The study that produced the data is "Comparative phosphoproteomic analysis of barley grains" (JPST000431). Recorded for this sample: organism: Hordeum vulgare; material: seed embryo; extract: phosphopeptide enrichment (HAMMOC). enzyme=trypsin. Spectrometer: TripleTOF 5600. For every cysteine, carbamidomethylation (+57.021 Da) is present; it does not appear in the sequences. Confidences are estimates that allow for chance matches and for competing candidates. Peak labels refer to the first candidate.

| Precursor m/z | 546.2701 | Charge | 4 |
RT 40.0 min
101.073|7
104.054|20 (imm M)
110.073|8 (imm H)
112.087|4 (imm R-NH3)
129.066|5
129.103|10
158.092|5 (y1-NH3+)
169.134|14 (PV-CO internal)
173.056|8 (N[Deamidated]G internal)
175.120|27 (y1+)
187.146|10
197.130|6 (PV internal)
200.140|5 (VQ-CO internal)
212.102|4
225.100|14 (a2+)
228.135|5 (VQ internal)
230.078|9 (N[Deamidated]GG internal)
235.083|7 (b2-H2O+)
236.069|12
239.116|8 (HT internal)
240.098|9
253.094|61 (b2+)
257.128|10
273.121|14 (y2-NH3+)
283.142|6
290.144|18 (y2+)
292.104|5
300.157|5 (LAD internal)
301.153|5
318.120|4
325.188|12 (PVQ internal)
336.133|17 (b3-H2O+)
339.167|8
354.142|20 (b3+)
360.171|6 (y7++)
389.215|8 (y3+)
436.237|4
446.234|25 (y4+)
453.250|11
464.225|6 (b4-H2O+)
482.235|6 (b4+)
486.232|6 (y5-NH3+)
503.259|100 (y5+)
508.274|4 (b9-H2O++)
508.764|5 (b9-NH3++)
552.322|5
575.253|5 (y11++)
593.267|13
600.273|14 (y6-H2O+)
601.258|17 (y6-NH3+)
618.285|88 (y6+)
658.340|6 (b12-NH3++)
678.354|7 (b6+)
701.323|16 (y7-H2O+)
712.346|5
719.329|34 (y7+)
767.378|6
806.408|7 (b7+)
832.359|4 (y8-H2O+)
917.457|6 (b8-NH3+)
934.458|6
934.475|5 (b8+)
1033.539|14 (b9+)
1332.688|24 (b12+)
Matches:
1) DHTKPVQQVLADMTN[Deamidated]GGVDR	99%
Molecular formula: C90H148N28O33S; Theoretical neutral mass: 2181.0484 Da; Share of listed intensity explained: 83%; Bonds covered: 15 of 19; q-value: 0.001; Measured neutral mass: 2181.051 Da; Stretches of unproven order: D1-H2, P5-V6, L10-D12